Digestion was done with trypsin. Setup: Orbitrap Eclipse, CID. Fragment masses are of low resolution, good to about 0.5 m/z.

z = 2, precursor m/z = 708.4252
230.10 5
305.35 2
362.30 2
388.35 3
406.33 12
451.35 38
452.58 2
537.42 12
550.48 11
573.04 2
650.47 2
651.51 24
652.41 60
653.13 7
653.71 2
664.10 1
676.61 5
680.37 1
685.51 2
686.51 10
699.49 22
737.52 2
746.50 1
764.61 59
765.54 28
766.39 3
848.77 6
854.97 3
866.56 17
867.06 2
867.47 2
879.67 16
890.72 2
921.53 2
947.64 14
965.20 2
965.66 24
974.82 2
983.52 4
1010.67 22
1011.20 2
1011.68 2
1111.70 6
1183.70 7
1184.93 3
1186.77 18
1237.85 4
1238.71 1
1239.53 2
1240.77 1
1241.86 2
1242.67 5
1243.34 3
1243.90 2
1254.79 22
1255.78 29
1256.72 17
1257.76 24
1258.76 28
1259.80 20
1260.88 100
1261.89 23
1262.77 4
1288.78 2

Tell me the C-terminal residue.
It is lysine (K).

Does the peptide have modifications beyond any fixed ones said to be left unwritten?
Yes, modified as follows: a TMTpro tag on the N-terminus and a TMTpro tag on K7.

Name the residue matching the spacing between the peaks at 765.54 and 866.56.
Peak-to-peak difference 101.02; matches threonine (T), residue mass 101.05.

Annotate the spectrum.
{"y1 +K(tmtpro)": 451.35, "y2 +V": 550.48, "y3 +T": 651.51, "y4 +I": 764.61, "y5 +D": 879.67, "y6 +M": 1010.67, "b1 +(tmtpro)-T": 406.33, "b2 +M": 537.42, "b3 +D": 652.41, "b4 +I": 765.54, "b5 +T": 866.56, "b6 +V": 965.66, "b6-H2O": 947.64, "precursor-H2O^2+": 699.49, "b4 13C": 766.39}

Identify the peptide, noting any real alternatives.
(tmtpro)-TMDITVK(tmtpro) - firm

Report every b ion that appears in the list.
b1, b2, b3, b4, b5 and b6.